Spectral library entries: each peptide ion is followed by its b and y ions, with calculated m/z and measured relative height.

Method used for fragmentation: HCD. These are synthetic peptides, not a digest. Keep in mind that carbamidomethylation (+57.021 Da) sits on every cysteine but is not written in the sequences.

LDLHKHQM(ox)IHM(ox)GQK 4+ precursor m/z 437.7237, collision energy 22
mz:147.113 | y:26 | ion:y(1)
mz:229.118 | y:166 | ion:b(2)
mz:240.118 | y:14 | ion:y(4)(2+)
mz:332.193 | y:16 | ion:y(3)
mz:342.202 | y:13 | ion:b(3)
mz:365.189 | y:13 | ion:y(6)(2+)
mz:372.711 | y:13 | ion:b(6)(2+)
mz:381.180 | y:74 | ion:y(9)(3+)
mz:423.889 | y:99 | ion:b(10)(3+)
mz:436.741 | y:8 | ion:b(7)(2+)
mz:469.564 | y:219 | ion:y(11)(3+)
mz:472.901 | y:25 | ion:b(11)(3+)
mz:479.228 | y:36 | ion:y(4)
mz:502.736 | y:31 | ion:y(8)(2+)
mz:507.259 | y:662 | ion:y(12)(3+)
mz:510.258 | y:8 | ion:b(8)(2+)
mz:534.594 | y:56 | ion:b(13)(3+)
mz:545.601 | y:999 | ion:y(13)(3+)
mz:566.800 | y:12 | ion:b(9)(2+)
mz:571.266 | y:42 | ion:y(9)(2+)
mz:607.356 | y:16 | ion:b(5)
mz:616.287 | y:12 | ion:y(5)
mz:635.313 | y:66 | ion:y(10)(2+)
mz:635.330 | y:66 | ion:b(10)(2+)
mz:703.843 | y:22 | ion:y(11)(2+)
mz:737.358 | y:8 | ion:b(12)(2+)

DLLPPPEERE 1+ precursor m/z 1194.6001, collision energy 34
mz:229.118 | y:143 | ion:b(2)
mz:304.162 | y:227 | ion:y(2)
mz:342.202 | y:105 | ion:b(3)
mz:433.204 | y:367 | ion:y(3)
mz:439.255 | y:68 | ion:b(4)
mz:536.308 | y:22 | ion:b(5)
mz:659.299 | y:43 | ion:y(5)
mz:756.352 | y:112 | ion:y(6)
mz:853.405 | y:683 | ion:y(7)
mz:966.489 | y:77 | ion:y(8)
mz:1047.547 | y:64 | ion:b(9)
mz:1079.573 | y:999 | ion:y(9)

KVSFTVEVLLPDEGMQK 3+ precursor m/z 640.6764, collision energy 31
mz:147.113 | y:22 | ion:y(1)
mz:228.171 | y:5 | ion:b(2)
mz:275.171 | y:33 | ion:y(2)
mz:315.203 | y:5 | ion:b(3)
mz:331.697 | y:5 | ion:b(6)(2+)
mz:396.219 | y:70 | ion:b(7)(2+)
mz:402.681 | y:380 | ion:y(7)(2+)
mz:445.753 | y:59 | ion:b(8)(2+)
mz:459.223 | y:55 | ion:y(8)(2+)
mz:462.271 | y:13 | ion:b(4)
mz:463.233 | y:64 | ion:y(4)
mz:502.295 | y:17 | ion:b(9)(2+)
mz:563.319 | y:32 | ion:b(5)
mz:592.276 | y:136 | ion:y(5)
mz:662.387 | y:69 | ion:b(6)
mz:707.303 | y:91 | ion:y(6)
mz:791.430 | y:279 | ion:b(7)
mz:804.356 | y:999 | ion:y(7)
mz:887.458 | y:10 | ion:b(16)(2+)
mz:890.498 | y:391 | ion:b(8)
mz:917.440 | y:126 | ion:y(8)
mz:1003.582 | y:280 | ion:b(9)
mz:1030.524 | y:45 | ion:y(9)
mz:1116.666 | y:43 | ion:b(10)
mz:1129.592 | y:10 | ion:y(10)

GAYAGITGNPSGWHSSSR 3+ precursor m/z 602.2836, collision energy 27
mz:129.066 | y:25 | ion:b(2)
mz:175.119 | y:16 | ion:y(1)
mz:262.151 | y:10 | ion:y(2)
mz:287.141 | y:15 | ion:y(5)(2+)
mz:292.129 | y:511 | ion:b(3)
mz:349.183 | y:24 | ion:y(3)
mz:363.166 | y:143 | ion:b(4)
mz:380.180 | y:14 | ion:y(6)(2+)
mz:408.691 | y:12 | ion:y(7)(2+)
mz:420.188 | y:113 | ion:b(5)
mz:436.215 | y:104 | ion:y(4)
mz:452.207 | y:19 | ion:y(8)(2+)
mz:500.733 | y:477 | ion:y(9)(2+)
mz:533.272 | y:63 | ion:b(6)
mz:557.755 | y:110 | ion:y(10)(2+)
mz:573.274 | y:134 | ion:y(5)
mz:586.266 | y:411 | ion:y(11)(2+)
mz:634.320 | y:41 | ion:b(7)
mz:636.789 | y:999 | ion:y(12)(2+)
mz:685.318 | y:16 | ion:b(14)(2+)
mz:693.331 | y:234 | ion:y(13)(2+)
mz:721.842 | y:935 | ion:y(14)(2+)
mz:757.361 | y:461 | ion:y(15)(2+)
mz:759.353 | y:39 | ion:y(6)
mz:772.350 | y:6 | ion:b(16)(2+)
mz:816.375 | y:88 | ion:y(7)
mz:838.892 | y:57 | ion:y(16)(2+)
mz:903.407 | y:57 | ion:y(8)
mz:1000.460 | y:421 | ion:y(9)
mz:1114.502 | y:28 | ion:y(10)
mz:1171.524 | y:52 | ion:y(11)
mz:1272.572 | y:33 | ion:y(12)